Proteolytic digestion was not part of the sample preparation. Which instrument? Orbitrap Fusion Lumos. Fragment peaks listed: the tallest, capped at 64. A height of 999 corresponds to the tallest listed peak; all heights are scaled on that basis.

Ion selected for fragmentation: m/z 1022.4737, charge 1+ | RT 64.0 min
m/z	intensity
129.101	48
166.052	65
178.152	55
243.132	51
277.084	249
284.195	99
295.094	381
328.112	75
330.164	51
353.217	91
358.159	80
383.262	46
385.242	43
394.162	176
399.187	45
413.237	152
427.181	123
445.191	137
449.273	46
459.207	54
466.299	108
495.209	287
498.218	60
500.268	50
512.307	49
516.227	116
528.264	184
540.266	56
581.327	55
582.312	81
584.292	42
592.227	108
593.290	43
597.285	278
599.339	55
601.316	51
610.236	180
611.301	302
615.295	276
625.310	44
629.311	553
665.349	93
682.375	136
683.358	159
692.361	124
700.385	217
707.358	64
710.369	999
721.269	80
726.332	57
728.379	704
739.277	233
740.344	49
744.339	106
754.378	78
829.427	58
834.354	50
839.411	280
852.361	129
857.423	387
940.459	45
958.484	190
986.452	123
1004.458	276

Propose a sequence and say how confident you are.
1. GLIEDTVEM[Oxidation]	high

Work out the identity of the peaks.
166.052 y1 | 243.132 int(IE) | 277.084 y2-H2O | 284.195 b3 | 295.094 y2 | 330.164 y3-CH4SO | 358.159 int(IED) | 385.242 a4 | 394.162 y3 | 413.237 b4 | 445.191 int(EDTV) | 459.207 int(IEDT) | 495.209 y4 | 500.268 a5 | 528.264 b5 | 592.227 y5-H2O | 601.316 a6 | 610.236 y5 | 611.301 b6-H2O | 629.311 b6 | 700.385 a7 | 710.369 b7-H2O | 721.269 y6-H2O | 728.379 b7 | 739.277 y6 | 829.427 a8 | 834.354 y7-H2O | 839.411 b8-H2O | 852.361 y7 | 857.423 b8 | 1004.458 precursor-H2O

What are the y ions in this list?
y1, y2, y3, y4, y5, y6 and y7.

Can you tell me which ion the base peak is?
The peak at m/z 710.369 is assigned to b7-H2O, which represents the first 7 residues (GLIEDTV), charge 1+ after loss of water.

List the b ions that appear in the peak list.
b3, b4, b5, b6, b7 and b8.

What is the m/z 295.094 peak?
The ion y2 gives the peak at m/z 295.094; it corresponds to the last 2 residues (EM), charge 1+.